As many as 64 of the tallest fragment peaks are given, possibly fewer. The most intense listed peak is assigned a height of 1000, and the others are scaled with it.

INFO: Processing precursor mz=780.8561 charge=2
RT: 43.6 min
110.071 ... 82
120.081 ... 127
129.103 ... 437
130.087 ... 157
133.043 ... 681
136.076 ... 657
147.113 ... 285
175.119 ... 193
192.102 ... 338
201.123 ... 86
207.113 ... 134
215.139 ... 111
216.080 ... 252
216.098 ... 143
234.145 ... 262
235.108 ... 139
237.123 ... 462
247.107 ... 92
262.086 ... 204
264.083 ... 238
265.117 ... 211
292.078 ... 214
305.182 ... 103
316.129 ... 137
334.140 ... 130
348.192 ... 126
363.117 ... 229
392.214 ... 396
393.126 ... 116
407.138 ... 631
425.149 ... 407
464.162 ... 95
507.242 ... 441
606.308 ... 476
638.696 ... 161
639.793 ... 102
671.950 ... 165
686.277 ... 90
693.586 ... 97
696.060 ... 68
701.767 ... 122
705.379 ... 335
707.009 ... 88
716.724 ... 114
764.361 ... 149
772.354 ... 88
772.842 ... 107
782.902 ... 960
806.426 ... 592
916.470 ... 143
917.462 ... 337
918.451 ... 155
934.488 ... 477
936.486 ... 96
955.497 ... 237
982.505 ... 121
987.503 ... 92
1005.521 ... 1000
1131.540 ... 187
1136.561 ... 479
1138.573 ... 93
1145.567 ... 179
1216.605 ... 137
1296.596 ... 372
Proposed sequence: YTC(cam)MAQTVVDSASK, 99%
Explained intensity: 67%
Species: Homo sapiens
Residues whose order the peaks leave open: Y1-T2
Interpreted peaks:
- 129.103: y1-H2O
- 130.087: y1-NH3
- 133.043: imm. C(cam)
- 136.076: imm. Y
- 147.113: y1
- 201.123: internal TV
- 234.145: y2
- 237.123: a2
- 247.107: b2-H2O
- 262.086: internal TC(cam)
- 264.083: internal C(cam)M-CO
- 265.117: b2
- 292.078: internal C(cam)M
- 305.182: y3
- 363.117: internal C(cam)MA
- 392.214: y4
- 393.126: internal TC(cam)M
- 407.138: b3-H2O
- 425.149: b3
- 464.162: internal TC(cam)MA
- 507.242: y5
- 606.308: y6
- 639.793: y12-H2O^2
- 705.379: y7
- 806.426: y8
- 916.470: y9-H2O
- 917.462: y9-NH3
- 934.488: y9
- 987.503: y10-H2O
- 1005.521: y10
- 1136.561: y11
- 1296.596: y12

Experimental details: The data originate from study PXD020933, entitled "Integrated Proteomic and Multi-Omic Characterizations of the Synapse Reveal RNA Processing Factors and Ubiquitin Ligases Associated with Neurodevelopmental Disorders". The study's record names Homo sapiens and Mus musculus. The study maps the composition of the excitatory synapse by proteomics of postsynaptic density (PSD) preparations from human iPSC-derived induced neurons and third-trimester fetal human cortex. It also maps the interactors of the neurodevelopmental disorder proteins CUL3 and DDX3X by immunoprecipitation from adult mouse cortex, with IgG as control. Sample details: strain: hiPSC-derived induced neurons; material: induced neurons; time: 3 weeks; extract: postsynaptic density fraction. Cleaved with trypsin. Spectra were acquired by HCD fragmentation; the instrument was Q Exactive.